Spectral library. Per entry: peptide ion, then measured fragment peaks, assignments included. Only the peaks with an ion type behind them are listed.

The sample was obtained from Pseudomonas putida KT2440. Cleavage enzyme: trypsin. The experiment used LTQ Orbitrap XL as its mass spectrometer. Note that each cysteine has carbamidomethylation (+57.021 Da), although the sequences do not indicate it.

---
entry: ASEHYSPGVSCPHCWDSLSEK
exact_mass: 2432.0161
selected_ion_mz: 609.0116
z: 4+
peak_mz: [235.118,363.189,425.176,563.302,581.252,586.922,587.253,588.240,629.777,657.262,675.276,753.310,829.346,831.356,879.886,1024.443,1258.552]
I: [15,18,7,25,39,9,16,37,94,15,73,74,100,48,16,34,41]
ann: ["int. PH","y3","b4","y5","y9^2+","y15^3+","y15^3+ iso1","b5","y10^2+","b6-18","b6","y12^2+","b8","y14^2+","y15^2+","y8","y10"]
Probability correct: 99%